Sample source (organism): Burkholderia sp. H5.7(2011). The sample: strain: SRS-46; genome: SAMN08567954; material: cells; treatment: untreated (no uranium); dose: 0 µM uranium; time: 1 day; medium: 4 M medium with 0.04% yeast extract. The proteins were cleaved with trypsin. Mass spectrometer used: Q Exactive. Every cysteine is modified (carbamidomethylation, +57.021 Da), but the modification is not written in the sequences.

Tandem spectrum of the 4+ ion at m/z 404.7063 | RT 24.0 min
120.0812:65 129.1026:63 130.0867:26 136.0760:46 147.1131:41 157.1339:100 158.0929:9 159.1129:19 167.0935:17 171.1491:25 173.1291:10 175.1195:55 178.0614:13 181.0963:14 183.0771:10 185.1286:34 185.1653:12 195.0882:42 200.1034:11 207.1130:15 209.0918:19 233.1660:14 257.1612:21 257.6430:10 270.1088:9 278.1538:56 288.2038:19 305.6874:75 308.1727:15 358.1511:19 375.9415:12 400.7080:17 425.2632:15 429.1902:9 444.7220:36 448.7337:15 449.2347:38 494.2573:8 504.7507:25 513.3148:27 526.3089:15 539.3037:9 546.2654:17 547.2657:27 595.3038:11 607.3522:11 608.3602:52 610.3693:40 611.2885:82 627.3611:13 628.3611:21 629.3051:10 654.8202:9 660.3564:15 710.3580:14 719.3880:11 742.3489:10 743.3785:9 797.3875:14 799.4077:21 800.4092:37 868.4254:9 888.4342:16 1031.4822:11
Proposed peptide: IGHYASVGGRPQDMK (high)
Mods: none | Formula: C69H110N22O21S | Calculated monoisotopic mass: 1614.7937 Da | Cleavages seen: 5 of 14 | Precursor neutral mass: 1614.796 Da
Labelled peaks: 611.2885 is b6-H2O, 129.1026 is y1-H2O, 278.1538 is y2, 136.0760 is Imm-Y, 147.1131 is y1, 444.7220 is y8^2, 130.0867 is y1-NH3, 358.1511 is internal GHY, 888.4342 is y8, 308.1727 is b3, 710.3580 is b7-H2O, 629.3051 is b6, 654.8202 is y12^2, 429.1902 is internal GHYA, 494.2573 is y9^2